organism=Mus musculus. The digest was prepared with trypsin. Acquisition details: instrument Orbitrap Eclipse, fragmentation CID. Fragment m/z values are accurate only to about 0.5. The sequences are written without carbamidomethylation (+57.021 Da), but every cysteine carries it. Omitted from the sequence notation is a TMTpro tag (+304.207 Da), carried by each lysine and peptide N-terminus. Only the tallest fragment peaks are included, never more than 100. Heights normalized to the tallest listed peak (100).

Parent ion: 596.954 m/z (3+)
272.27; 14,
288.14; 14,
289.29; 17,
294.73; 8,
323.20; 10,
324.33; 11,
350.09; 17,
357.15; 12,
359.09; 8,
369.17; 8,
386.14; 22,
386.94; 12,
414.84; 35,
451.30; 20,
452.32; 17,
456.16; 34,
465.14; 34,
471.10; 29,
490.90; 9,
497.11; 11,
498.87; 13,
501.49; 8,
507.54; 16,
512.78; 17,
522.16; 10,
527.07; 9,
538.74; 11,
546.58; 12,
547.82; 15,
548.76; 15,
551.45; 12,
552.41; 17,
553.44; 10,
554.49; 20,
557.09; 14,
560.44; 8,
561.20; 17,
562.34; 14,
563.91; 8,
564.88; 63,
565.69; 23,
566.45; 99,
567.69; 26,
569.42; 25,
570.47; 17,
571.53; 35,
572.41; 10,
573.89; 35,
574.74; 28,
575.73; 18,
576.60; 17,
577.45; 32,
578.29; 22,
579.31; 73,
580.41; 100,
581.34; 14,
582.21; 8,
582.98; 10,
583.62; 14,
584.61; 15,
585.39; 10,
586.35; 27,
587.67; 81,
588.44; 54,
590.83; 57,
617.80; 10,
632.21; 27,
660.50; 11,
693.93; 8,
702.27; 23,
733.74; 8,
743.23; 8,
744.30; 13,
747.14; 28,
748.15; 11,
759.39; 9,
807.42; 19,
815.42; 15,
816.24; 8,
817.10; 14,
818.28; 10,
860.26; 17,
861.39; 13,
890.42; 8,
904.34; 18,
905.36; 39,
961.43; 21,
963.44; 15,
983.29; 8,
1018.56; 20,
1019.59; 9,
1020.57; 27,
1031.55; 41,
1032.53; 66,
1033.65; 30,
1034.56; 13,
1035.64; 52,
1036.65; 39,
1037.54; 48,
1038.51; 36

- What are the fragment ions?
  272.27 y_2, 369.17 y_3-NH3, 386.14 y_3, 414.84 b_4^2, 465.14 b_5^2, 501.49 y_4, 579.31 b_7^2, 632.21 y_5, 702.27 b_9^2, 759.39 b_10^2, 860.26 y_7, 961.43 y_8

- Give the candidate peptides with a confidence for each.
  EHQETLDMDNPR, probability 99%

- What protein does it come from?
  Cytochrome P450 2C55 (Cyp2c55, Q9D816), residues 250 to 261.

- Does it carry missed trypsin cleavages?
  Zero missed sites.